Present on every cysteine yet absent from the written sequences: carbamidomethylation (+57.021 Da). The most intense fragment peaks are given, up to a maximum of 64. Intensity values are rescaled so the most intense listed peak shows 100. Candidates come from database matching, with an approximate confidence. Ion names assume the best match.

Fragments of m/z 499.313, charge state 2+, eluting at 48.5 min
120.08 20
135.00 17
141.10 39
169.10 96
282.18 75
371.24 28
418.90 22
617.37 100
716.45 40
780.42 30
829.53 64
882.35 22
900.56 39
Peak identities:
371.24  y3 +PVR
617.37  y5 +FV
716.45  y6 +V
829.53  y7 +L
900.56  y8 +A
169.10  b2 +PA
282.18  b3 +L
141.10  a2
120.08  F immonium
Shortlist:
1) PALVFVPVR, probability 99%
Elemental formula: C49H80N12O10 | Intensity explained: 85% | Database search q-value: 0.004 | From protein: U5 small nuclear ribonucleoprotein 200 kDa helicase (snrp-200, Q9U2G0) | Location: 1555-1563 | Observed mass: 996.611 Da

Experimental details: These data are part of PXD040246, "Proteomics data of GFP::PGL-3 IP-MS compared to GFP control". Source organism: Caenorhabditis elegans. Experimental condition: material: embryos; treatment: heat stress (26 °C); extract: GFP-Trap immunoprecipitation. Proteolytic enzyme: trypsin. Tandem mass spectra were obtained on Orbitrap Exploris 480 by means of HCD fragmentation.